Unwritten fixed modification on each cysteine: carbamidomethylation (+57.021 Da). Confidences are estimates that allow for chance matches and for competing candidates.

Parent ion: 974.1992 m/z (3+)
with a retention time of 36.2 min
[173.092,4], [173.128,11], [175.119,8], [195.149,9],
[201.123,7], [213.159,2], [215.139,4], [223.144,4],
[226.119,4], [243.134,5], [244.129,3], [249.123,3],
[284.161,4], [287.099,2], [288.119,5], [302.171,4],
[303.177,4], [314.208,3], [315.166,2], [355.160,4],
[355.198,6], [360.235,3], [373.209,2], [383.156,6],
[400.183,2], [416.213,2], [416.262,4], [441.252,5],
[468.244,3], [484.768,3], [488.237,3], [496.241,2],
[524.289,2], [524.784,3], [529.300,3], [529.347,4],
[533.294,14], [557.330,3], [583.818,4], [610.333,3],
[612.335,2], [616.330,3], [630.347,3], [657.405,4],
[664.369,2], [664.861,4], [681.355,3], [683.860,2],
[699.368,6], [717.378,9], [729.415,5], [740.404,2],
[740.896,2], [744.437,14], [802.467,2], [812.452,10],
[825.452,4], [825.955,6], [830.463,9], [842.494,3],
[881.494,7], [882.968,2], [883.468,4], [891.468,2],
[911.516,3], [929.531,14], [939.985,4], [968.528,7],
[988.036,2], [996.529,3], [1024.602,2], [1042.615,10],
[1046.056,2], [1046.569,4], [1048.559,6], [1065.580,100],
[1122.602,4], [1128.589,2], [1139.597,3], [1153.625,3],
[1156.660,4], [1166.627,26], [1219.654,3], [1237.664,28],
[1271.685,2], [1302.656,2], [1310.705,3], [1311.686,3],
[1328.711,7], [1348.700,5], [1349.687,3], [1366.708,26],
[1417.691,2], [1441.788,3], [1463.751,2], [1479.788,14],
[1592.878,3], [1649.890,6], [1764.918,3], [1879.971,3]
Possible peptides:
1) SLTADKTIVINN[Deamidated]GLLEATPSHSQLIQR | secure
Theoretical neutral mass: 2919.5666 Da
Mass error: +3.2 ppm
Explained intensity: 84%
Cleavages seen: 25 of 26
From protein: Fibronectin, type III domain protein (Fjoh_2054, A5FI78)
Position in protein: 287-313
Order taken from the database: S1-L2
Peaks accounted for: int. TA = 173.092, a2 = 173.128, y1 = 175.119, b2 = 201.123, int. IV = 213.159, int. LT = 215.139, int. LE = 243.134, int. DK = 244.129, b3-H2O = 284.161, int. NN[Deamidated]G = 287.099, int. TAD = 288.119, b3 = 302.171, y2 = 303.177, int. TIV = 314.208, int. ADK = 315.166, b4-H2O = 355.198, b4 = 373.209, int. INN[Deamidated]G = 400.183, int. TADK = 416.213, y3 = 416.262, y7++ = 441.252, y8++ = 484.768, b5 = 488.237, y9-H2O++ = 524.289, y9-NH3++ = 524.784, y4 = 529.347, y9++ = 533.294, y10++ = 583.818, y11-H2O++ = 610.333, b6 = 616.330, y5 = 657.405, b13++ = 664.861, y12++ = 683.860, b7-H2O = 699.368, b7 = 717.378, y13++ = 740.404, y6 = 744.437, a8 = 802.467, b8-H2O = 812.452, y15++ = 825.452, y15++ isotope = 825.955, b8 = 830.463, y7 = 881.494, y16++ = 882.968, y16++ isotope = 883.468, b9-H2O = 911.516, b9 = 929.531, y17++ = 939.985, y8 = 968.528, y18++ = 996.529, b10-H2O = 1024.602, b10 = 1042.615, y19++ = 1046.056, y9-NH3 = 1048.559, y9 = 1065.580, b11 = 1156.660, y10 = 1166.627, y11-H2O = 1219.654, y11 = 1237.664, b12 = 1271.685, b13-H2O = 1310.705, b13-NH3 = 1311.686, b13 = 1328.711, y12-H2O = 1348.700, y12-NH3 = 1349.687, y12 = 1366.708, b14 = 1441.788, y13 = 1479.788, y14 = 1592.878, y15 = 1649.890, y16 = 1764.918

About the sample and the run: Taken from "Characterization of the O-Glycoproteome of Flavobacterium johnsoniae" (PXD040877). Taxon: Flavobacterium johnsoniae UW101. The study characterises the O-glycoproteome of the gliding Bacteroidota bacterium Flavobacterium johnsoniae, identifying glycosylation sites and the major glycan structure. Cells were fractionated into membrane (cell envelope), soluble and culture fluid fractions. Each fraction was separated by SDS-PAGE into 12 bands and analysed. The sample: strain: UW101; extract: SDS-PAGE gel bands, trypsin digest. The proteins had been digested by trypsin. Measured on Orbitrap Fusion Lumos.